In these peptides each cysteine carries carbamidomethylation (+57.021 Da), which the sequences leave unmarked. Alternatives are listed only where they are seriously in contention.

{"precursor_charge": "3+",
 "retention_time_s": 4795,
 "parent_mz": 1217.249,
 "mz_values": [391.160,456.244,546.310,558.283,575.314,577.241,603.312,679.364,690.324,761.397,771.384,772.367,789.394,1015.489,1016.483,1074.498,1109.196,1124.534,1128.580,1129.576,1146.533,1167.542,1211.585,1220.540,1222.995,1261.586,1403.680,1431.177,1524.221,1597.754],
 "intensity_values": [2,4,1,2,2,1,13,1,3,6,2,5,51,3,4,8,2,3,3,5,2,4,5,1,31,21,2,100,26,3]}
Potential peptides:
  LVDQFWPEISTSVPIIESLYEDEEFDQHQR | fairly confident
Modifications: none
Calculated monoisotopic mass: 3648.7260 Da
Cleavages seen: 9 of 29
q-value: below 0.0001
Residues the ladder does not order: L1-V2, D3-Q4, P7-E8, S10-T11, P14-R30
Labelled peaks: 391.160 int DQF | 456.244 b_4 | 577.241 int DQFW | 603.312 b_5 | 761.397 a_6 | 771.384 b_6-18 | 772.367 b_6-17 | 789.394 b_6 | 1015.489 b_8 | 1074.498 y_17^2 | 1128.580 b_9 | 1146.533 y_28^3 | 1167.542 y_19^2 | 1211.585 precursor-17^3 | 1261.586 y_21^2 | 1403.680 b_12 | 1431.177 y_24^2 | 1524.221 y_25^2 | 1597.754 y_26^2

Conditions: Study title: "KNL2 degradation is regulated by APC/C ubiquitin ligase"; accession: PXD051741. Sample from Arabidopsis thaliana. Sample details: extract: IgG bead affinity purification, in-gel tryptic digest. Digested with trypsin. Data were collected on maXis.